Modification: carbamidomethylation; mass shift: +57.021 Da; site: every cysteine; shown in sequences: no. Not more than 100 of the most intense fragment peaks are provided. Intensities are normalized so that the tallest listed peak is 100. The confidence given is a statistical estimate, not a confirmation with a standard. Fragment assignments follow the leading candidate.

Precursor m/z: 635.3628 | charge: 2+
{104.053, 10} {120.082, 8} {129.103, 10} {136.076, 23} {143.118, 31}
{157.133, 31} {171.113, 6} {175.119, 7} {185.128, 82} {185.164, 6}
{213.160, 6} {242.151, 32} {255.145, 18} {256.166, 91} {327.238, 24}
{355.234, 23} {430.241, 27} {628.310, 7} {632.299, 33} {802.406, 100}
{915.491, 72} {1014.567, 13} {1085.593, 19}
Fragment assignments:
| m/z | ion |
|---|---|
| 175.12 | y1 +R |
| 430.24 | y4 +SAP |
| 632.30 | y6 +SD |
| 802.41 | y8 +GI |
| 915.49 | y9 +L |
| 1014.57 | y10 +V |
| 1085.59 | y11 +A |
| 185.13 | b2 +IA |
| 256.17 | b3 +A |
| 355.23 | b4 +V |
| 255.15 | y2-NH3 |
| 157.13 | a2 |
| 327.24 | a4 |
| 143.12 | int AV-CO |
| 171.11 | int AV |
| 185.16 | int VL-CO |
| 213.16 | int VL |
| 242.15 | int AAV |
Peptide: IAAVLGISDSAPR, confident
PTMs: none | Monoisotopic mass: 1268.7089 Da | Precursor error: +1.7 ppm | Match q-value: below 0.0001

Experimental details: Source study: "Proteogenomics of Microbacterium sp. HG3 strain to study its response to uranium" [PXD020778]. Derived from Microbacterium sp. Protease used: trypsin. Instrument used: Q Exactive HF.